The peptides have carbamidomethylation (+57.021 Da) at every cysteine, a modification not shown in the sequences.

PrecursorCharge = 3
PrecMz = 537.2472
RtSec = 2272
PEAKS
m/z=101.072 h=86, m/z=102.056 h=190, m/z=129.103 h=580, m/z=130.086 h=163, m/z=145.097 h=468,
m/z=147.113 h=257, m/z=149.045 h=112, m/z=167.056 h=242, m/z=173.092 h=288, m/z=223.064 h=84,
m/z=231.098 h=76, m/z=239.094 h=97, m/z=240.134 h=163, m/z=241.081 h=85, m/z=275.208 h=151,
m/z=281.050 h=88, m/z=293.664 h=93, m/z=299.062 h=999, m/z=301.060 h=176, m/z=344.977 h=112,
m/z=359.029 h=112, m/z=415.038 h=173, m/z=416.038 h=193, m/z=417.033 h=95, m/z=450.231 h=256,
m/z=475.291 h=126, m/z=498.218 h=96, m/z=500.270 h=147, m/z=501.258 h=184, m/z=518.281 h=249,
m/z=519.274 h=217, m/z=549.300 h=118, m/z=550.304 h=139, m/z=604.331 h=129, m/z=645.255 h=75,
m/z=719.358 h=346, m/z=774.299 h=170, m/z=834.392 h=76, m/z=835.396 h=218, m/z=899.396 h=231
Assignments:
- 147.113: y1 +K
- 275.208: y2 +K
- 475.291: y4 +AE
- 604.331: y5 +E
- 719.358: y6 +D
- 129.103: y1-18
- 130.086: y1-17
- 293.664: y5-18^2+
- 241.081: b2-18
- 498.218: b4-18
- 645.255: b5-18
- 774.299: b6-18
- 102.056: a1
- 231.098: a2
Peptide: EEEKM[Oxidation]EVDEAEKK
Assignment confidence: fairly high
Other candidates: none in contention
Molecular formula: C65H108N16O29S; Mass error: +0.6 ppm; Explained intensity: 32%; Bond coverage: 5 of 12; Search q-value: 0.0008; Observed mass: 1608.720 Da; Order taken from the database: E1-V7, A10-E11

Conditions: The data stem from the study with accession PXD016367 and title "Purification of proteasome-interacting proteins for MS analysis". The sample was taken from Homo sapiens. The study screens for proteins that interact with the proteasome in human HCT116 cells. Cells with an endogenous PSMD6-EGFP-3xFLAG knock-in and untagged wild-type cells were formaldehyde cross-linked, and proteasome complexes were affinity-purified with anti-FLAG beads for LC-MS/MS, with wild type as the background control. Sample conditions: strain: HCT116; material: cells; genotype: PSMD6-EGFP-3xFLAG knock-in (homozygous); treatment: formaldehyde cross-linking 0.2%; extract: anti-FLAG pull-down, FLAG peptide elution. The digest was prepared with trypsin. MS instrument: Q Exactive | fragmentation: HCD.